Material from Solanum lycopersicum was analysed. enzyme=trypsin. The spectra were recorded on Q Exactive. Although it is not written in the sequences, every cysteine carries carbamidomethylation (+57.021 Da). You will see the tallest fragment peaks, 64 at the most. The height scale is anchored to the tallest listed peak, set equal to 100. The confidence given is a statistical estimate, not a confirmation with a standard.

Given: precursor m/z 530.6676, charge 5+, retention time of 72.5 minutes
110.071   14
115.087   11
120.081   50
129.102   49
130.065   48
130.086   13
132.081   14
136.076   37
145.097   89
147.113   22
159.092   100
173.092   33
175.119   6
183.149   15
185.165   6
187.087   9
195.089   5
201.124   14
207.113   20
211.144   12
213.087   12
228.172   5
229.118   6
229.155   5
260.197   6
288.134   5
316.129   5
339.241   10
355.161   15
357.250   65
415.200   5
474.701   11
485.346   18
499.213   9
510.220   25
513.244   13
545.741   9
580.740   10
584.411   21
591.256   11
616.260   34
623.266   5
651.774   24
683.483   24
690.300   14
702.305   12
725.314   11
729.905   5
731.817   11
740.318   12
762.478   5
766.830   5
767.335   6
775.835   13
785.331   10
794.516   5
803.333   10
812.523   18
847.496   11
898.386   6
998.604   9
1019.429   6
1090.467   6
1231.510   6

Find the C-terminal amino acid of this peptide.
Lysine, i.e. K.

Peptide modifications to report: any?
No, nothing to report.

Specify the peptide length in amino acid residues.
23 amino acid residues.

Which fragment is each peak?
110.071 -> imm. H, 120.081 -> imm. F, 129.102 -> y1-18, 130.086 -> y1-17, 136.076 -> imm. Y, 145.097 -> a2, 147.113 -> y1, 159.092 -> imm. W, 173.092 -> b2, 183.149 -> internal PL-28, 195.089 -> internal GH, 201.124 -> internal EV-28, 211.144 -> internal PL, 213.087 -> internal DP, 228.172 -> internal VK, 229.118 -> internal EV, 260.197 -> y2, 288.134 -> internal TW, 316.129 -> internal WE, 339.241 -> y3-18, 357.250 -> y3, 415.200 -> internal WEV, 485.346 -> y4, 584.411 -> y5, 683.483 -> y6, 702.305 -> b13^2+, 729.905 -> y12^2+, 766.830 -> b14-18^2+, 767.335 -> b14-18^2+ isotope, 775.835 -> b14^2+, 794.516 -> y7-18, 812.523 -> y7, 998.604 -> y8

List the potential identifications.
TAAYGHFGRDDPDFTWEVVKPLK
Reliability: confident
Also possible: none in contention

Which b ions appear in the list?
b2, b13 and b14.

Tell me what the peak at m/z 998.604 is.
m/z 998.604 is y8: the last 8 residues (WEVVKPLK), charge 1+.

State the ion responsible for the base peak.
The signal at m/z 159.092 is annotated imm. W: the immonium ion of tryptophan.